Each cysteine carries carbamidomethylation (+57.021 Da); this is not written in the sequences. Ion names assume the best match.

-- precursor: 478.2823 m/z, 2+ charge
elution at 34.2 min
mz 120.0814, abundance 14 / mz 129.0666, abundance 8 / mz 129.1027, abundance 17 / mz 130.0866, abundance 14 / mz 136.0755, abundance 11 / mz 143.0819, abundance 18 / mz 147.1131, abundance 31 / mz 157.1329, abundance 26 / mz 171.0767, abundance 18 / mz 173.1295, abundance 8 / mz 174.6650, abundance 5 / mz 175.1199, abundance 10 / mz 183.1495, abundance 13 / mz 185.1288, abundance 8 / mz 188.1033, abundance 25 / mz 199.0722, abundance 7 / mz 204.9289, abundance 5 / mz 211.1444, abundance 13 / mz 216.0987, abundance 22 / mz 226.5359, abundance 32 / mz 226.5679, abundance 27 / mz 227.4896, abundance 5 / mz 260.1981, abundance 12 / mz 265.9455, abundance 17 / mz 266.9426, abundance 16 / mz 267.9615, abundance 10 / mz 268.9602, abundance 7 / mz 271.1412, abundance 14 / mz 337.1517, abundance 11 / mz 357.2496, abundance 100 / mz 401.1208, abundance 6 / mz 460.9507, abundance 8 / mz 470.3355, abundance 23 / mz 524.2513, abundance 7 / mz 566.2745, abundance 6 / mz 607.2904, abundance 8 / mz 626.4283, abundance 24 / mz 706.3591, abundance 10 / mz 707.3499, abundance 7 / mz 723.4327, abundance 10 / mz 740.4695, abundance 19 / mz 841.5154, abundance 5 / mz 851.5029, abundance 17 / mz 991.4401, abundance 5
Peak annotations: y(1) at 147.1131, y(2) at 260.1981, y(3) at 357.2496, y(4) at 470.3355, y(6) at 626.4283, y(7) at 740.4695, y(8) at 841.5154, b(2) at 216.0987, y(1)-H2O at 129.1027, y(1)-NH3 at 130.0866, b(2)-NH3 at 199.0722, a(2) at 188.1033, int(LP-CO) at 183.1495, int(LP) at 211.1444, int(NGV) at 271.1412
Best hit: NTNGVLPLK
Posterior probability: 0.99
Other candidates: nothing close
Modified residues: none; Molecular formula: C42H74N12O13; Calculated mass: 954.5498 Da; Explained intensity: 50%; Bond coverage: 7 of 8; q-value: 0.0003; Protein match: beta-glucosidase (FOMPIDRAFT_1131187, S8DS52); Observed mass: 954.550 Da

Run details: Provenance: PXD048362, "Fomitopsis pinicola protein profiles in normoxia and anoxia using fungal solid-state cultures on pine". The sample is from Fomitopsis pinicola. The protease used was trypsin. Instrument = Orbitrap Exploris 480.